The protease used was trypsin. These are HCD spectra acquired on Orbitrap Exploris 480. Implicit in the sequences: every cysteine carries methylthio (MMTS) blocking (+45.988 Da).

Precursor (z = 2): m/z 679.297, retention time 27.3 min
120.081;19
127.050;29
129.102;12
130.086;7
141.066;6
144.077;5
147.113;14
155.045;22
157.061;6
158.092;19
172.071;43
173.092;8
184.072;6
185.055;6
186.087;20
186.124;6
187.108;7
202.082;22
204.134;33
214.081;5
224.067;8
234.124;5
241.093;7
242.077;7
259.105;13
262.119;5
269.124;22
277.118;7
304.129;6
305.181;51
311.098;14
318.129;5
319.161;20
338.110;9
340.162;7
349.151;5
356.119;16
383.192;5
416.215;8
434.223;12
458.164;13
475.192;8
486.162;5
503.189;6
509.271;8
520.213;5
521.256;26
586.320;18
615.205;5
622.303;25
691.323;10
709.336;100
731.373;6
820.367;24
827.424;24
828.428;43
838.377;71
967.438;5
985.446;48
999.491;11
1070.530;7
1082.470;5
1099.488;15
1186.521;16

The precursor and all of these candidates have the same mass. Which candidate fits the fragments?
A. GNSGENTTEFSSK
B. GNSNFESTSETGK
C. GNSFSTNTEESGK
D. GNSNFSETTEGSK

The answer is B. The b and y ion matches total 5 for A, 14 for B, 6 for C and 10 for D.

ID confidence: 99%
Peaks accounted for: {"F immonium": 120.081, "y1-H2O": 129.102, "y1-NH3": 130.086, "a2": 144.077, "y1": 147.113, "b2-NH3": 155.045, "b2": 172.071, "internal-NS-H2O": 184.072, "y2-H2O": 186.124, "y2-NH3": 187.108, "internal-NS": 202.082, "y2": 204.134, "internal-NF-CO": 234.124, "b3-H2O": 241.093, "b3-NH3": 242.077, "b3": 259.105, "internal-NF": 262.119, "internal-FE": 277.118, "y3": 305.181, "internal-EST": 318.129, "internal-SNF": 349.151, "b4-NH3": 356.119, "y4-H2O": 416.215, "y4": 434.223, "b5-NH3": 503.189, "b5": 520.213, "y5": 521.256, "y6": 622.303, "y7-H2O": 691.323, "y7": 709.336, "y8-H2O": 820.367, "y8": 838.377, "y9-H2O": 967.438, "y9": 985.446, "y10-NH3": 1082.470, "y10": 1099.488, "y11": 1186.521}